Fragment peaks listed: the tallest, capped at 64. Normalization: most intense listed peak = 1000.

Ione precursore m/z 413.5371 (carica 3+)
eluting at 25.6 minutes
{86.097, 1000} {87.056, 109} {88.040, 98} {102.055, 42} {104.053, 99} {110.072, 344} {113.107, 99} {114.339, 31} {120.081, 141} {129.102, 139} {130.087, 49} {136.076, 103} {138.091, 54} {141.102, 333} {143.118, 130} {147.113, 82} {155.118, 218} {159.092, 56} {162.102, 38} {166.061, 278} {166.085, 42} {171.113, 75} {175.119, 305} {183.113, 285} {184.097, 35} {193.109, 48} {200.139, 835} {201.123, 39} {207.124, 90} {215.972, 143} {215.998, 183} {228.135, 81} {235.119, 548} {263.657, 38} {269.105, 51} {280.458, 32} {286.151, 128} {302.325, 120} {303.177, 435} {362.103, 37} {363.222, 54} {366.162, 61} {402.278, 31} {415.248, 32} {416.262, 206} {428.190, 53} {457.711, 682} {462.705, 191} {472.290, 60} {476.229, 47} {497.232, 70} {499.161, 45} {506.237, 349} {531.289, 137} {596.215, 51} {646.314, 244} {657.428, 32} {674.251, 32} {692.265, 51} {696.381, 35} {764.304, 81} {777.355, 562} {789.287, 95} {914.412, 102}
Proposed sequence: NLPHMDDLQR
Assignment confidence: 0.99
Runners-up: n/a
Mods: none; Theoretical neutral mass: 1237.5874 Da; Explained intensity: 65%; Protein match: Median body protein / Chromosome segregation protein SMC (QR46_1201, A0A132NXI7); Protein's organism: Giardia duodenalis; Neutral mass: 1237.589 Da; Order taken from the database: N1-L2
Peak annotations: 86.097 imm(L/I), 87.056 a1, 88.040 imm(D), 104.053 imm(M), 110.072 imm(H), 175.119 y1, 200.139 a2, 207.124 int(PH-CO), 228.135 b2, 235.119 int(PH), 269.105 int(HM), 286.151 y2-NH3, 303.177 y2, 362.103 int(MDD), 366.162 int(PHM), 416.262 y3, 457.711 y7++, 497.232 y8-H2O++, 499.161 int(HMDD), 506.237 y8++, 531.289 y4, 596.215 int(PHMDD), 646.314 y5, 777.355 y6, 914.412 y7

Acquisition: Sample source (organism): Giardia duodenalis assemblage B. The sample: strain: WBC6; material: trophozoites; genotype: wild type (untransfected); medium: modified TYI-S-33. Protease for the digest: trypsin. Acquisition: HCD on Q Exactive HF.